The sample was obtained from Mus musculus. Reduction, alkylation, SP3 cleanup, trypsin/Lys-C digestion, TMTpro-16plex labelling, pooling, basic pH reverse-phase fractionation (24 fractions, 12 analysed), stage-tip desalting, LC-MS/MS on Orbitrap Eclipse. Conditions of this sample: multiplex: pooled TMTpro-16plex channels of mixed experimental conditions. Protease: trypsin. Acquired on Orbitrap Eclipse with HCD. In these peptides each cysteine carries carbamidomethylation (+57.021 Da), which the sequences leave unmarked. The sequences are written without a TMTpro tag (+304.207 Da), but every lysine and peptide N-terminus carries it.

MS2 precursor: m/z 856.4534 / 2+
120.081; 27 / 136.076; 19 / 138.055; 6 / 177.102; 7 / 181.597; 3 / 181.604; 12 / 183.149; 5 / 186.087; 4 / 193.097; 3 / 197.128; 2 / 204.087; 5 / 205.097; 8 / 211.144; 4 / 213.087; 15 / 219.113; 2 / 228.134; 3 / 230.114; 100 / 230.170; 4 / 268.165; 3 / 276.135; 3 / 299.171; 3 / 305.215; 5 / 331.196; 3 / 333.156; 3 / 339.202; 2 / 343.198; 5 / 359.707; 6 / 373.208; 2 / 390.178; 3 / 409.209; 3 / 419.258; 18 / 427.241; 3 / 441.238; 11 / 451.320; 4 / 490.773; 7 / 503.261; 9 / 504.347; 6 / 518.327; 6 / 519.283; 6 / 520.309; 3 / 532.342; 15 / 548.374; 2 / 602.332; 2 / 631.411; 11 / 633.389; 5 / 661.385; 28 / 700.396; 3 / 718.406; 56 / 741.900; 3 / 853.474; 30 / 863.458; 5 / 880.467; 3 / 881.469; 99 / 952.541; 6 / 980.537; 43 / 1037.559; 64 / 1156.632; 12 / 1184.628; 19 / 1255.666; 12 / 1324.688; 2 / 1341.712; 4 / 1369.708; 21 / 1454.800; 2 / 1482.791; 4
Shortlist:
#1 NLEGYVGFANLPN: 99%
Modified residues: only the fixed ones
Calculated monoisotopic mass: 1710.8902 Da
Error: +1.2 ppm
Cleavages seen: 11 of 12
Measured neutral mass: 1710.892 Da
Peptide ends: one end was not made by the enzyme
Residues the ladder does not order: P12-N13
Peak assignments:
120.081; 27 (immonium F) / 136.076; 19 (immonium Y) / 138.055; 6 (?) / 177.102; 7 (internal GF-CO) / 181.597; 3 (?) / 181.604; 12 (?) / 183.149; 5 (internal LP-CO) / 186.087; 4 (internal AN) / 193.097; 3 (?) / 197.128; 2 (?) / 204.087; 5 (?) / 205.097; 8 (internal GF) / 211.144; 4 (internal LP) / 213.087; 15 (y2-NH3) / 219.113; 2 (internal FA) / 228.134; 3 (internal NL) / 230.114; 100 (y2) / 230.170; 4 (?) / 268.165; 3 (?) / 276.135; 3 (internal GFA) / 299.171; 3 (internal ANL) / 305.215; 5 (tag ion) / 331.196; 3 (?) / 333.156; 3 (internal FAN) / 339.202; 2 (?) / 343.198; 5 (y3) / 359.707; 6 (?) / 373.208; 2 (?) / 390.178; 3 (internal GFAN) / 409.209; 3 (?) / 419.258; 18 (b1) / 427.241; 3 (?) / 441.238; 11 (?) / 451.320; 4 (?) / 490.773; 7 (?) / 503.261; 9 (?) / 504.347; 6 (a2) / 518.327; 6 (?) / 519.283; 6 (?) / 520.309; 3 (?) / 532.342; 15 (b2) / 548.374; 2 (?) / 602.332; 2 (?) / 631.411; 11 (?) / 633.389; 5 (a3) / 661.385; 28 (b3) / 700.396; 3 (b4-H2O) / 718.406; 56 (b4) / 741.900; 3 (?) / 853.474; 30 (a5) / 863.458; 5 (b5-H2O) / 880.467; 3 (?) / 881.469; 99 (b5) / 952.541; 6 (a6) / 980.537; 43 (b6) / 1037.559; 64 (b7) / 1156.632; 12 (a8) / 1184.628; 19 (b8) / 1255.666; 12 (b9) / 1324.688; 2 (?) / 1341.712; 4 (a10) / 1369.708; 21 (b10) / 1454.800; 2 (a11) / 1482.791; 4 (b11)